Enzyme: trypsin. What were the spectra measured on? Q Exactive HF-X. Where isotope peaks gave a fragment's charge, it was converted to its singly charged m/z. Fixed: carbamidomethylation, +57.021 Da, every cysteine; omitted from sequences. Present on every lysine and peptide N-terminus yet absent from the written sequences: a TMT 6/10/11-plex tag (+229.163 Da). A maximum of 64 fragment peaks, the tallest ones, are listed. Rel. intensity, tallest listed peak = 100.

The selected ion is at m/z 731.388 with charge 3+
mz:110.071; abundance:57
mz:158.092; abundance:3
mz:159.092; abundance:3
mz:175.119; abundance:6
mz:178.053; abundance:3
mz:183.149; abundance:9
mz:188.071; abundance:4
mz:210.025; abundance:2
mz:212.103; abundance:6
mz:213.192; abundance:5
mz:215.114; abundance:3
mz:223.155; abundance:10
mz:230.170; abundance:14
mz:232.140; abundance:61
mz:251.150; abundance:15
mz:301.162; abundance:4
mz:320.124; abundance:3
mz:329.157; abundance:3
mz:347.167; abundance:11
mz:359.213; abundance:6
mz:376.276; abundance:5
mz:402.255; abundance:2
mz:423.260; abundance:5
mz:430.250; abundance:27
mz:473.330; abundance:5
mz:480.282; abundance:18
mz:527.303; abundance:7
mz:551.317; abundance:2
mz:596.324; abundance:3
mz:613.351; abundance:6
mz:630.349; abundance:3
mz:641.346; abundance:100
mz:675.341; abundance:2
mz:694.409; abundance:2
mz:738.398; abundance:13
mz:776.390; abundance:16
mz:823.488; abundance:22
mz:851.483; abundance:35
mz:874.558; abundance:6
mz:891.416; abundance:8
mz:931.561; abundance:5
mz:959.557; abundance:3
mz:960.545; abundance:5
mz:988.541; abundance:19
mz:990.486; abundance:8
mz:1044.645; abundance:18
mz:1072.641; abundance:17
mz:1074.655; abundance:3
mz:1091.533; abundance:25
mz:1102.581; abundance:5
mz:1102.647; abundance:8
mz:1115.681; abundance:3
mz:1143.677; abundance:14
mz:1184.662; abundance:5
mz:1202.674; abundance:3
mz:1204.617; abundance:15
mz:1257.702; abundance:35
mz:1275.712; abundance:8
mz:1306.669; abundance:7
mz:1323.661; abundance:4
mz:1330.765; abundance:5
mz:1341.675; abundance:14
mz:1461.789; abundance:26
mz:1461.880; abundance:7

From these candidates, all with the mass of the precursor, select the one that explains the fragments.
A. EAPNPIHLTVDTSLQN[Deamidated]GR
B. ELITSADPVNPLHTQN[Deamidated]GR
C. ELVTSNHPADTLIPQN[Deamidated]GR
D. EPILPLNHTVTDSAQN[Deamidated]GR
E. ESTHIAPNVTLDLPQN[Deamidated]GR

Candidate A: EAPNPIHLTVDTSLQN[Deamidated]GR. Matched b and y ions per candidate: 19 for A, 4 for B, 4 for C, 5 for D and 4 for E.

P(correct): 99%
Assignments:
| m/z | ion |
|---|---|
| 175.119 | y1 +R |
| 232.140 | y2 +G |
| 347.167 | y3 +N[Deamidated] |
| 675.341 | y6 +SLQ |
| 776.390 | y7 +T |
| 891.416 | y8 +D |
| 990.486 | y9 +V |
| 1091.533 | y10 +T |
| 1204.617 | y11 +L |
| 1341.675 | y12 +H |
| 359.213 | b1 +E |
| 430.250 | b2 +A |
| 527.303 | b3 +P |
| 641.346 | b4 +N |
| 738.398 | b5 +P |
| 851.483 | b6 +I |
| 988.541 | b7 +H |
| 551.317 | b8 2+ +L |
| 1202.674 | b9 +T |
| 158.092 | y1-NH3 |
| 215.114 | y2-NH3 |
| 329.157 | y3-H2O |
| 1323.661 | y12-H2O |
| 1184.662 | b9-H2O |
| 402.255 | a2 |
| 613.351 | a4 |
| 823.488 | a6 |
| 960.545 | a7 |
| 212.103 | PN internal |
| 223.155 | IH-CO internal |
| 251.150 | IH internal |
| 110.071 | immonium H |
| 230.170 | tag ion |